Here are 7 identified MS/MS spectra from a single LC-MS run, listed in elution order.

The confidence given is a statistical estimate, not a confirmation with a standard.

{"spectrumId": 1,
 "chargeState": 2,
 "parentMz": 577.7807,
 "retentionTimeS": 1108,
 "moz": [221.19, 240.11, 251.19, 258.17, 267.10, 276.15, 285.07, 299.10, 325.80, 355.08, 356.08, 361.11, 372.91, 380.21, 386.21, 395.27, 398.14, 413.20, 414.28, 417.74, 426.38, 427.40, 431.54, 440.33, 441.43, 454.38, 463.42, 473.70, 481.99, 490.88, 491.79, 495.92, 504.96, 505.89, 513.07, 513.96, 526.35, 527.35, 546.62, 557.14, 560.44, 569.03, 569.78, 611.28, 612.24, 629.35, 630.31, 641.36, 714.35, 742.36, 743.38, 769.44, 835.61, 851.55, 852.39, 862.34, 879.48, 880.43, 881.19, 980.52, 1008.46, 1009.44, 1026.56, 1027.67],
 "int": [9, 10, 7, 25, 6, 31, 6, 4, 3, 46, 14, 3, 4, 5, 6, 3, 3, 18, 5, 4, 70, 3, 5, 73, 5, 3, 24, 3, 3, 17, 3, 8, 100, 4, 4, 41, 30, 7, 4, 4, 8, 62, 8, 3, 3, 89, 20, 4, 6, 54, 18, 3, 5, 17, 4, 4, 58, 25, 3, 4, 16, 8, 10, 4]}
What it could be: {"GGDRQDLHEK": 0.99}
Monoisotopic mass: 1153.5476 Da | Neutral mass: 1153.547 Da | Stretches of unproven order: G1-D3
Labelled peaks: {"y2-H2O": 258.17, "y2": 276.15, "b4": 386.21, "y3-H2O": 395.27, "y3": 413.20, "y3 isotope": 414.28, "b8(2+)": 440.33, "y7(2+)": 463.42, "b9-H2O(2+)": 495.92, "b9(2+)": 504.96, "y4": 526.35, "y4 isotope": 527.35, "prec-H2O(2+)": 569.03, "b6-H2O": 611.28, "b6": 629.35, "b6 isotope": 630.31, "y5": 641.36, "a7": 714.35, "b7": 742.36, "b7 isotope": 743.38, "y6": 769.44, "b8-NH3": 862.34, "b8": 879.48, "b8 isotope": 880.43, "b9": 1008.46, "b9 isotope": 1009.44}

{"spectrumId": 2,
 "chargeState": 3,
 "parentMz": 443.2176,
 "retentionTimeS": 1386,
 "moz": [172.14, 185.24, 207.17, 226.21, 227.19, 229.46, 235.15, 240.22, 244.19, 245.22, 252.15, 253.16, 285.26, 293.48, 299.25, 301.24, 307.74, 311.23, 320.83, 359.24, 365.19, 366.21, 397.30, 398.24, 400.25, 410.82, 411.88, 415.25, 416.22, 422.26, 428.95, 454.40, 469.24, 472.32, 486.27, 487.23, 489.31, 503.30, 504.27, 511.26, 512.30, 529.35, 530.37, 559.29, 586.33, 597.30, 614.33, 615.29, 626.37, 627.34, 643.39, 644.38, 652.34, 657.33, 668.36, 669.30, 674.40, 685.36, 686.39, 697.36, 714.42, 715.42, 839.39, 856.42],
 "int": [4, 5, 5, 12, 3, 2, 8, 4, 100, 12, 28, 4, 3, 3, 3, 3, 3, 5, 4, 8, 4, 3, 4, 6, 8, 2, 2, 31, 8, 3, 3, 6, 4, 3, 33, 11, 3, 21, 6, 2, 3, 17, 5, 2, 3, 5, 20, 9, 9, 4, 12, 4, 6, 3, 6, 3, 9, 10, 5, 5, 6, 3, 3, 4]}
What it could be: {"NHYAQANGIDPK": 0.99}
Monoisotopic mass: 1326.6317 Da | Neutral mass: 1326.631 Da | Stretches of unproven order: N1-H2, P11-K12
Labelled peaks: {"y2-H2O": 226.21, "b2-NH3": 235.15, "y2": 244.19, "b2": 252.15, "y3": 359.24, "b3-NH3": 398.24, "b7(2+)": 400.25, "b3": 415.25, "b3 isotope": 416.22, "b4-NH3": 469.24, "y4": 472.32, "b4": 486.27, "b4 isotope": 487.23, "y5-NH3": 512.30, "y5": 529.35, "y5 isotope": 530.37, "b5-NH3": 597.30, "b5": 614.33, "b5 isotope": 615.29, "y6-NH3": 626.37, "y6-NH3 isotope": 627.34, "y6": 643.39, "y6 isotope": 644.38, "b6": 685.36, "b6 isotope": 686.39, "y7": 714.42, "y7 isotope": 715.42, "b8": 856.42}

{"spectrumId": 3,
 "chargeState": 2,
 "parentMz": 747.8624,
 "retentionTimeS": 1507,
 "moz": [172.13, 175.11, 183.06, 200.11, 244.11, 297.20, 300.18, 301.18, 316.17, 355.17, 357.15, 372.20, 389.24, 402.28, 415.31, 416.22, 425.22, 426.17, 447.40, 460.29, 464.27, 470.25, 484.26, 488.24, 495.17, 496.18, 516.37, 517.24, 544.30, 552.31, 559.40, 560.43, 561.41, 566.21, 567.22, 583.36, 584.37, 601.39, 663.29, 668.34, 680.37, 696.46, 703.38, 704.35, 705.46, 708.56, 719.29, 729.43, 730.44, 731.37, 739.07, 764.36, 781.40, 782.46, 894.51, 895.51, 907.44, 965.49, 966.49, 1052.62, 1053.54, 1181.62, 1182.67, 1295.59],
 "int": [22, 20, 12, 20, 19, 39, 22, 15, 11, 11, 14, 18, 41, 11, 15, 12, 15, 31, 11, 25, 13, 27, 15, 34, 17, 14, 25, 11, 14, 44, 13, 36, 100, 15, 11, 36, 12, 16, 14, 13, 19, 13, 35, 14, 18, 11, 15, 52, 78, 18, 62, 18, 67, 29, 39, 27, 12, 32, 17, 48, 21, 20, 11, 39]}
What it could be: {"QANESAITQYNQK": 0.99}
Monoisotopic mass: 1493.7110 Da | Neutral mass: 1493.710 Da | Stretches of unproven order: Q1-A2, N11-K13
Labelled peaks: {"a2": 172.13, "b2-NH3": 183.06, "b2": 200.11, "b3-NH3": 297.20, "y3-NH3": 372.20, "y3": 389.24, "a4": 415.31, "b4-H2O": 425.22, "b4-NH3": 426.17, "y4": 552.31, "b6-H2O": 583.36, "b6-H2O isotope": 584.37, "b6": 601.39, "y5-NH3": 663.29, "y5": 680.37, "prec-H2O(2+)": 739.07, "y6-NH3": 764.36, "y6": 781.40, "y6 isotope": 782.46, "y7": 894.51, "y7 isotope": 895.51, "y8": 965.49, "y8 isotope": 966.49, "y9": 1052.62, "y9 isotope": 1053.54, "y10": 1181.62, "y10 isotope": 1182.67, "y11": 1295.59}

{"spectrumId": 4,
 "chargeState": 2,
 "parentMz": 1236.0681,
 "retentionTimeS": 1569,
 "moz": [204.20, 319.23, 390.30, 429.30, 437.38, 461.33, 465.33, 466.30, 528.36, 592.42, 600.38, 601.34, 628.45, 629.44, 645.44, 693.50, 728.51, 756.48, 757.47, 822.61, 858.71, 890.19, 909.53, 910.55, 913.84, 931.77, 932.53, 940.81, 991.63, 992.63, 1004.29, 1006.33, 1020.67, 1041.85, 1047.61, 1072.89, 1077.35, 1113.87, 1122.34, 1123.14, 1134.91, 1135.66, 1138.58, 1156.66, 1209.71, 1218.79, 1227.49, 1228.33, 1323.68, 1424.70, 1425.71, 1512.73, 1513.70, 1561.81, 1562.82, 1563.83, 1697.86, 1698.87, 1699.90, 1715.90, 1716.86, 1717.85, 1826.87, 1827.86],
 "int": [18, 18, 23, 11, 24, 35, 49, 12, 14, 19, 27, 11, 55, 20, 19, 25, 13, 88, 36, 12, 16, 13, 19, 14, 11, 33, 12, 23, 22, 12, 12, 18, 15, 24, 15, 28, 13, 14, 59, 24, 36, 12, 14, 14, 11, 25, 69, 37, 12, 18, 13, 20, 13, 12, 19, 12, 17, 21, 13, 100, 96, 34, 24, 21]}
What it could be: {"LDVHYQPGHTNATQSETMAADGK": 0.99}
Monoisotopic mass: 2470.1183 Da | Neutral mass: 2470.122 Da | Stretches of unproven order: L1-D2, P7-G8, T13-Q14, G22-K23
Labelled peaks: {"y2": 204.20, "y3": 319.23, "y4": 390.30, "a4": 437.38, "y5": 461.33, "b4": 465.33, "b4 isotope": 466.30, "y6": 592.42, "a5": 600.38, "b5": 628.45, "b5 isotope": 629.44, "y7": 693.50, "a6": 728.51, "b6": 756.48, "b6 isotope": 757.47, "y8": 822.61, "y17(2+)": 858.71, "b16(2+)": 890.19, "y9": 909.53, "b8": 910.55, "y19(2+)": 1004.29, "b9": 1047.61, "y20(2+)": 1072.89, "y21(2+)": 1122.34, "b21(2+)": 1134.91, "y11": 1138.58, "y12": 1209.71, "prec-H2O(2+)": 1227.49, "y13": 1323.68, "y14": 1424.70, "y14 isotope": 1425.71, "y15": 1561.81, "b14": 1562.82, "b14 isotope": 1563.83, "y17-H2O": 1697.86, "y17-NH3": 1698.87, "y17-NH3 isotope": 1699.90, "y17": 1715.90, "y17 isotope": 1716.86, "y18-NH3": 1826.87, "y18-NH3 isotope": 1827.86}

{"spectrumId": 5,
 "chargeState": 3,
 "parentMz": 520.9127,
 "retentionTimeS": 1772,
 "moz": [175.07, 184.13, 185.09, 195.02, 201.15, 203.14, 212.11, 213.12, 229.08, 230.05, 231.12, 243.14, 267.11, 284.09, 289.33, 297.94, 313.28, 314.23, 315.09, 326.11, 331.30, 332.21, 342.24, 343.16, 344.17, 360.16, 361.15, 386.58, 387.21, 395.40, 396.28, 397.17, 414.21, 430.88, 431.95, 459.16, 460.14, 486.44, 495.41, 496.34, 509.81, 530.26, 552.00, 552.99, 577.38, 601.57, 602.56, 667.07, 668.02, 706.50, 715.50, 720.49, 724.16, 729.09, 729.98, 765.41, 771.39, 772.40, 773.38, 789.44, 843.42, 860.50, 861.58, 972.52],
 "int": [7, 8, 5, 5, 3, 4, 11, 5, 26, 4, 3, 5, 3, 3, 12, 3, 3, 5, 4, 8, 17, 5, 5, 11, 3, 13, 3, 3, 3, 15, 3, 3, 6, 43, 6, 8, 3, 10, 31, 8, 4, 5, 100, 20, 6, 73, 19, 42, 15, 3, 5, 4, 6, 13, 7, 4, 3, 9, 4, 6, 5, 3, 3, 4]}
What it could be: {"NNMVIEAPDMDRR": 0.99}
Monoisotopic mass: 1559.7184 Da | Neutral mass: 1559.716 Da | Stretches of unproven order: P8-D9, M10-D11
Labelled peaks: {"y1": 175.07, "a2": 201.15, "b2-NH3": 212.11, "b2": 229.08, "y4(2+)": 289.33, "y2-NH3": 314.23, "y2": 331.30, "b3-NH3": 343.16, "b3": 360.16, "b3 isotope": 361.15, "y6(2+)": 395.40, "y7(2+)": 430.88, "b4": 459.16, "b4 isotope": 460.14, "y8-H2O(2+)": 486.44, "y8(2+)": 495.41, "y9(2+)": 552.00, "y4": 577.38, "y10(2+)": 601.57, "y11(2+)": 667.07, "y6-H2O": 771.39, "b7": 772.40, "b7 isotope": 773.38, "y6": 789.44, "y7-NH3": 843.42, "y7": 860.50}

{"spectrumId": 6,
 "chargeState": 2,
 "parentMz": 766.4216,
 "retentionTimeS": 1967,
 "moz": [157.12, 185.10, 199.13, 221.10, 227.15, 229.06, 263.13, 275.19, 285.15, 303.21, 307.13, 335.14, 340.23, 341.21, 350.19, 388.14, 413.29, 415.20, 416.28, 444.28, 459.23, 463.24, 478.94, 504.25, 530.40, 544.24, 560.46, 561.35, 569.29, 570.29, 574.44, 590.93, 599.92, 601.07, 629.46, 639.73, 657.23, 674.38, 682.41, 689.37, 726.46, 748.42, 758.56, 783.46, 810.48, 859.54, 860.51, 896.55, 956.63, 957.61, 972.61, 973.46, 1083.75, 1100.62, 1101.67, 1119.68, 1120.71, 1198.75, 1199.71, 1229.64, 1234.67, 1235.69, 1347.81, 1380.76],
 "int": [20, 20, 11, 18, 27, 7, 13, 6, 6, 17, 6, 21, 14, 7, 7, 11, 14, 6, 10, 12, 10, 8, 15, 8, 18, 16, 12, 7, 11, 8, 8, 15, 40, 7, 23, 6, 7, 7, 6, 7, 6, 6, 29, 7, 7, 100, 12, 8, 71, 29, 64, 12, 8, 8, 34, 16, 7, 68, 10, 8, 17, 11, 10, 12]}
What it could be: {"AILDYPAVDADLKK": 0.99}
Monoisotopic mass: 1530.8294 Da | Neutral mass: 1530.829 Da | Stretches of unproven order: A1-I2, A7-V8, A10-L12
Labelled peaks: {"a2": 157.12, "b2": 185.10, "y2": 275.19, "b4": 413.29, "y9(2+)": 478.94, "y10(2+)": 560.46, "y5": 574.44, "y12(2+)": 674.38, "y6": 689.37, "b7-H2O": 726.46, "y8": 859.54, "y8 isotope": 860.51, "y9": 956.63, "y9 isotope": 957.61, "y10-H2O": 1101.67, "y10": 1119.68, "y10 isotope": 1120.71, "a12": 1229.64, "y11": 1234.67, "y11 isotope": 1235.69, "y12": 1347.81}

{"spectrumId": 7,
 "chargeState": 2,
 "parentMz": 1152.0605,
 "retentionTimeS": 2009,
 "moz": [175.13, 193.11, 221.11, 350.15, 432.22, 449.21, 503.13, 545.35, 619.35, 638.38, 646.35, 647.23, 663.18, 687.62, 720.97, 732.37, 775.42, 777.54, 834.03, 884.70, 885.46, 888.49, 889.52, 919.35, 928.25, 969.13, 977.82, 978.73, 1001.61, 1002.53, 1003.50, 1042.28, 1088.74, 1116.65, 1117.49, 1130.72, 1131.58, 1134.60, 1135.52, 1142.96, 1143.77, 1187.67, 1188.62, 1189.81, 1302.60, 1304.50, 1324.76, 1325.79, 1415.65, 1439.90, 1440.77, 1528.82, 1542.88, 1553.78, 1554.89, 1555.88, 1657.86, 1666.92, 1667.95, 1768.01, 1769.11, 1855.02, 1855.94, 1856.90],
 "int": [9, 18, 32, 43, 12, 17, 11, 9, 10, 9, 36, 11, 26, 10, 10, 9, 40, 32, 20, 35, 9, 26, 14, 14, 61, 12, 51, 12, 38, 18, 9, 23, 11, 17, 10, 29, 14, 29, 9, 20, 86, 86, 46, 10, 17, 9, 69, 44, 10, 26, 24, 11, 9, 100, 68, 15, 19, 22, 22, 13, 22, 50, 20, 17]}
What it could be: {"GYEVSTINDHGEIIETLQER": 0.99}
Monoisotopic mass: 2302.1077 Da | Neutral mass: 2302.106 Da | Stretches of unproven order: G1-Y2, Q18-E19
Labelled peaks: {"y1": 175.13, "a2": 193.11, "b2": 221.11, "b3": 350.15, "y3": 432.22, "b4": 449.21, "y4": 545.35, "b6-H2O": 619.35, "y5": 646.35, "y5 isotope": 647.23, "y11(2+)": 663.18, "b7-H2O": 732.37, "y6": 775.42, "y13(2+)": 777.54, "y14(2+)": 834.03, "y15(2+)": 884.70, "y7": 888.49, "y7 isotope": 889.52, "y16(2+)": 928.25, "y17(2+)": 977.82, "y8": 1001.61, "y8 isotope": 1002.53, "y18(2+)": 1042.28, "b10": 1116.65, "b10 isotope": 1117.49, "y9": 1130.72, "y9 isotope": 1131.58, "prec-H2O(2+)": 1142.96, "y10": 1187.67, "y10 isotope": 1188.62, "b12": 1302.60, "y11": 1324.76, "y11 isotope": 1325.79, "b13": 1415.65, "y12": 1439.90, "y12 isotope": 1440.77, "b14": 1528.82, "y13": 1553.78, "y13 isotope": 1554.89, "b15": 1657.86, "y14": 1666.92, "y14 isotope": 1667.95, "y15": 1768.01, "y16": 1855.02, "y16 isotope": 1855.94}

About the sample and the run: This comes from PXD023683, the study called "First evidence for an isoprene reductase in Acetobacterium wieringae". Sample conditions: organism: enrichment culture (Acetobacterium wieringae and Comamonas sp.); material: cells; medium: H2/bicarbonate minimal medium; treatment: no isoprene; time: 10 days. Cleavage enzyme: trypsin. Mass spectrometer Orbitrap Fusion Lumos, fragmentation HCD. Low-resolution MS/MS; allow 0.5 m/z on fragment masses.